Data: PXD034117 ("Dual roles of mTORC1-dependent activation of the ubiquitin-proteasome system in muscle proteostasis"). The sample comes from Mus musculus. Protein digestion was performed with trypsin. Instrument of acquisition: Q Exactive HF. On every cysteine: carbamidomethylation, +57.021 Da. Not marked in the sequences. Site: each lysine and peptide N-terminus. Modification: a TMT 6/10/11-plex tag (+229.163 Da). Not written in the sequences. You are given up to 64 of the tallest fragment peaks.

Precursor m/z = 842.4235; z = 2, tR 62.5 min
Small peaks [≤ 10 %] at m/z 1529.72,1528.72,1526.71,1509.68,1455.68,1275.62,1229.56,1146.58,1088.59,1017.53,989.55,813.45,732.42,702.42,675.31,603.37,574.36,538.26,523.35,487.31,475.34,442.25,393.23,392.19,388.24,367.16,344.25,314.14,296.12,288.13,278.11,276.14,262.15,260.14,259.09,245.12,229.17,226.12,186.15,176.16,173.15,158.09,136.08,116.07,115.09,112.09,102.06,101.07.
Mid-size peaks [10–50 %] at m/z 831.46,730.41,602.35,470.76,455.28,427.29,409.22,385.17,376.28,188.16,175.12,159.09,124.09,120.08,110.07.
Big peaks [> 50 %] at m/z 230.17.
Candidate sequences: {"PQFQTWEEFSR": "high, 99%"}
Theoretical neutral mass: 1682.8256 Da
Explained intensity: 55%
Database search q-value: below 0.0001
Source protein: Signal recognition particle 9 kDa protein (Srp9, P49962)
Residues: 2-12
Assigned peaks:
ion	m/z
y1	175.12
y2	262.15
y3	409.22
y4	538.26
y9	1229.56
b2	455.28
b3	602.35
b4	730.41
b5	831.46
b6	1017.53
b7	1146.58
b8	1275.62
y1-17	158.09
y2-17	245.12
y3-17	392.19
b5-18	813.45
a2	427.29
a3	574.36
a4	702.42
a6	989.55
immonium Q	101.07
immonium E	102.06
immonium R-17	112.09
immonium F	120.08
immonium W	159.09
cleaved tag	230.17